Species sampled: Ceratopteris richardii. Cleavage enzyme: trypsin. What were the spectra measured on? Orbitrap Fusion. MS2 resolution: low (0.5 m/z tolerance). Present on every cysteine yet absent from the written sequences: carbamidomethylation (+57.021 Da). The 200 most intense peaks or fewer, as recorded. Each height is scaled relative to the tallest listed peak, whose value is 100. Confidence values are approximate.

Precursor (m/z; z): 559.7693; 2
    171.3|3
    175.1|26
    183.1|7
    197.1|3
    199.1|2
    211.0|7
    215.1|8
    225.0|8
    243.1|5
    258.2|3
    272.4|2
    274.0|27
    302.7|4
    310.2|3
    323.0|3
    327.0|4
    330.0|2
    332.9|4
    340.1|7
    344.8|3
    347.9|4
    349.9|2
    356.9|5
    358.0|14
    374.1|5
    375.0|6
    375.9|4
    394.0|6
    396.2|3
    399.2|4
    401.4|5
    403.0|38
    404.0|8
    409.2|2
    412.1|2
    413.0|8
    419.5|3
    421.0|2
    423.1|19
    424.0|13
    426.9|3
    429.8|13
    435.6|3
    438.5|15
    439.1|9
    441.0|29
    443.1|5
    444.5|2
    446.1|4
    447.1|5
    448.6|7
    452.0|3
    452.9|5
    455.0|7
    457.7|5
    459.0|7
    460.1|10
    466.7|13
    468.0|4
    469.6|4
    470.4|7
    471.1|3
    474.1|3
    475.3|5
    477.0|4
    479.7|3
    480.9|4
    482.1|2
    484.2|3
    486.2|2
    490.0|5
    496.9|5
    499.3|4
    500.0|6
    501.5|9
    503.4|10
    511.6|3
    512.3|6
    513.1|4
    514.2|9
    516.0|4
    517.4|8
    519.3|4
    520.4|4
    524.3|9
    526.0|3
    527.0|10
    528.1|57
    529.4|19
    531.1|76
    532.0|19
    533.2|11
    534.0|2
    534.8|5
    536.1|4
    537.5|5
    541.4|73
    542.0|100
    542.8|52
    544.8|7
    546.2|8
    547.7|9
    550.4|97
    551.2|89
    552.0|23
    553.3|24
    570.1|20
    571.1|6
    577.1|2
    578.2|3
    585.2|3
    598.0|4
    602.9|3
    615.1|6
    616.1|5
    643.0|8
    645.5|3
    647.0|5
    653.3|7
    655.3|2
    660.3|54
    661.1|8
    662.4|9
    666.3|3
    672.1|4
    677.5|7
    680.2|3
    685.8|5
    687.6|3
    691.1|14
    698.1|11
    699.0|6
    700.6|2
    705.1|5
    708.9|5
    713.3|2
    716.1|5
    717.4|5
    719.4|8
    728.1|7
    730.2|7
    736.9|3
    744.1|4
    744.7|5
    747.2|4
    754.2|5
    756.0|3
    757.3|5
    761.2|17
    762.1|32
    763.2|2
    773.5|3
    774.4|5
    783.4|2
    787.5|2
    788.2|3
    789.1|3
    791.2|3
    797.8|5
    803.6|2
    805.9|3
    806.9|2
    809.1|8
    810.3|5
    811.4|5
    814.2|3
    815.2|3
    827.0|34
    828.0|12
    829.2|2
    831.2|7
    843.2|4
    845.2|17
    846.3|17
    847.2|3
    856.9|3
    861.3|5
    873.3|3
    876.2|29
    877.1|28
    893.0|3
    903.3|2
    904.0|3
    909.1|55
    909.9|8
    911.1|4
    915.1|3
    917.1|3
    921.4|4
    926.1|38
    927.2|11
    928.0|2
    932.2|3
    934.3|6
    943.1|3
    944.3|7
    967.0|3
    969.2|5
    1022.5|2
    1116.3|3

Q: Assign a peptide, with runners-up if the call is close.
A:
- ELDTEQEVR: 99%

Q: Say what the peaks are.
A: 175.1 y1, 274.0 y2, 403.0 y3, 531.1 y4, 660.3 y5, 761.2 y6, 876.2 y7, 243.1 b2, 358.0 b3, 459.0 b4, 716.1 b6, 845.2 b7, 944.3 b8, 441.0 b4-H2O, 570.1 b5-H2O, 698.1 b6-H2O, 330.0 a3, 550.4 p-H2O²⁺, 404.0 y3 isotope, 532.0 y4 isotope, 571.1 b5-H2O isotope, 661.1 y5 isotope, 699.0 b6-H2O isotope

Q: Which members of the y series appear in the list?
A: y1, y2, y3, y4, y5, y6 and y7.

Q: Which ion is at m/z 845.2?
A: At m/z 845.2 the ion is b7, which denotes the first 7 residues (ELDTEQE), charge 1+.

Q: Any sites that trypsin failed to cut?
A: No missed sites.

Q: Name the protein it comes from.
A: Uncharacterized protein (KP509_03G071300, A0A8T2VCH5), residues 273 to 281 (not unique: other genes encoding it, 1).